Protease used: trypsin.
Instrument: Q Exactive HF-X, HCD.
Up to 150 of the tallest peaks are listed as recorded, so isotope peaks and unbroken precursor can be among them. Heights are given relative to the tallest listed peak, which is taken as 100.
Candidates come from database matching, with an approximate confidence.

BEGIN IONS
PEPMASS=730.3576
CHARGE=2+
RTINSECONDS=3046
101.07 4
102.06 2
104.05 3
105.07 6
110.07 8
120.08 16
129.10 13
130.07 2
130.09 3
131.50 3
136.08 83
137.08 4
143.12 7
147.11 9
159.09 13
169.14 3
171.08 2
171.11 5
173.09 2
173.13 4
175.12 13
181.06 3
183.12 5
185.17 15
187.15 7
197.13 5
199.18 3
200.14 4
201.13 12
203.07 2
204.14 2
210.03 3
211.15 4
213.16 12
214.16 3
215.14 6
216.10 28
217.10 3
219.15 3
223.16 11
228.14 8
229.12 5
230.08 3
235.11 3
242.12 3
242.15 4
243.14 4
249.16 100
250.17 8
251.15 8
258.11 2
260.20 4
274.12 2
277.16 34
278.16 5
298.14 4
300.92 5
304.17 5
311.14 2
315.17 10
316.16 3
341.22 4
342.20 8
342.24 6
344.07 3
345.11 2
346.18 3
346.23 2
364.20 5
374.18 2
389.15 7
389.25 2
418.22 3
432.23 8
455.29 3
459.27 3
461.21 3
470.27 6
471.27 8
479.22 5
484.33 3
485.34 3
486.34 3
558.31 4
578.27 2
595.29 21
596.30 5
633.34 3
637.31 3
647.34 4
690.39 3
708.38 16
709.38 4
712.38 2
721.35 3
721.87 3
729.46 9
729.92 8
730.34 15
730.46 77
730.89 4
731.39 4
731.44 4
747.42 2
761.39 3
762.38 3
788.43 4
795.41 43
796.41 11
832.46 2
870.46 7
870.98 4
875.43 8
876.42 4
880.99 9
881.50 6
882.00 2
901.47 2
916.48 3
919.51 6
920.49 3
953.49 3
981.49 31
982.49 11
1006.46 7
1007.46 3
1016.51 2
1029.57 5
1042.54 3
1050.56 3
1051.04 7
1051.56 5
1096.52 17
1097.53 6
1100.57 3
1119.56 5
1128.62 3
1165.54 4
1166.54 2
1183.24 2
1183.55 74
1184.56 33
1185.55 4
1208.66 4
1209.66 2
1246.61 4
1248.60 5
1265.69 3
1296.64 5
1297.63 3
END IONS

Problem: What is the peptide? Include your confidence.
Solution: YLSDWSLYQER 0.99

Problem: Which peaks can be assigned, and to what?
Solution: 101.07 imm Q | 102.06 imm E | 136.08 imm Y | 137.08 imm Y 13C | 159.09 imm W | 173.13 internal LS-CO | 175.12 y1 | 183.12 internal LS-H2O | 201.13 internal LS | 203.07 internal SD | 249.16 a2 | 250.17 a2 13C | 258.11 internal QE | 274.12 internal WS | 277.16 b2 | 278.16 b2 13C | 304.17 y2 | 346.18 b3-H2O | 364.20 b3 | 389.15 internal SDW | 432.23 y3 | 461.21 b4-H2O | 479.22 b4 | 578.27 y4-NH3 | 595.29 y4 | 596.30 y4 13C | 708.38 y5 | 709.38 y5 13C | 721.35 precursor-H2O 2+ | 795.41 y6 | 796.41 y6 13C | 981.49 y7 | 982.49 y7 13C | 1096.52 y8 | 1097.53 y8 13C | 1165.54 y9-H2O | 1166.54 y9-H2O 13C | 1183.55 y9 | 1184.56 y9 13C | 1185.55 y9 13C2 | 1296.64 y10 | 1297.63 y10 13C